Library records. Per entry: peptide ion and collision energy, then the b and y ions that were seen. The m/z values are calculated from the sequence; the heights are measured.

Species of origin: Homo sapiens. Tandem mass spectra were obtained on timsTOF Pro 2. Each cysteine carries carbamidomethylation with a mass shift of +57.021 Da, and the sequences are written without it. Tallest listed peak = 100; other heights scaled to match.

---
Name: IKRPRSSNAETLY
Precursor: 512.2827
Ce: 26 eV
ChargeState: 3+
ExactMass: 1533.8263
peakList:
  677.383: 94  # b12++
  620.841: 100  # b11++
  570.318: 79  # b10++
  505.796: 19  # b9++
  470.278: 23  # b8++
  295.165: 10  # y2+

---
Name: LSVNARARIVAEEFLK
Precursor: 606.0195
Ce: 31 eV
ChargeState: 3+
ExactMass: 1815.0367
peakList:
  851.984: 73  # y15++
  835.473: 48  # b15++
  835.456: 67  # y7+
  778.931: 100  # b14++
  736.388: 33  # y6+
  705.397: 93  # b13++
  665.350: 51  # y5+
  641.373: 83  # b6+
  640.875: 26  # b12++
  407.265: 38  # y3+

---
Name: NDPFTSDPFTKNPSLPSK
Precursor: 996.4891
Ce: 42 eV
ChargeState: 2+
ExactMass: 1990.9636
peakList:
  1661.781: 6  # b15+
  1215.673: 22  # y11+
  777.305: 74  # b7+
  628.366: 54  # y6+
  474.198: 24  # b4+
  444.282: 100  # y4+
  331.198: 53  # y3+

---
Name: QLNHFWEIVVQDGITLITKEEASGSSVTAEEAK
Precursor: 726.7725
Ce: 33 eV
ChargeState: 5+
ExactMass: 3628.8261
peakList:
  1394.628: 22  # y14+
  1283.171: 37  # b22++
  1266.663: 32  # b10+
  1265.586: 20  # y13+
  1167.595: 16  # b9+
  1136.543: 26  # y12+
  1118.563: 16  # y22++
  1068.526: 21  # b8+
  1065.506: 22  # y11+
  1061.050: 47  # y21++
  978.474: 35  # y10+
  975.997: 44  # y19++
  955.442: 43  # b7+
  921.452: 16  # y9+
  890.954: 44  # b15++
  868.931: 26  # y17++
  840.431: 39  # b14++
  834.420: 35  # y8+
  826.399: 21  # b6+
  812.389: 33  # y16++
  783.889: 43  # b13++
  755.378: 44  # b12++
  747.388: 46  # y7+
  697.818: 4  # y14++
  648.320: 91  # y6+
  640.320: 28  # b5+
  633.835: 100  # b10++
  584.301: 50  # b9++
  547.272: 38  # y5+
  534.767: 33  # b8++
  478.225: 70  # b7++
  476.235: 46  # y4+
  461.230: 4  # y9++
  413.703: 50  # b6++
  356.193: 40  # b3+
  324.664: 36  # y6++

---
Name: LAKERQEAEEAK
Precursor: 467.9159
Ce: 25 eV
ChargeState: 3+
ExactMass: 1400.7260
peakList:
  1055.548: 19  # b9+
  644.828: 100  # y11++
  609.310: 46  # y10++
  592.799: 48  # b10++
  545.262: 54  # y9++
  528.278: 57  # b9++
  480.741: 36  # y8++
  347.193: 37  # y3+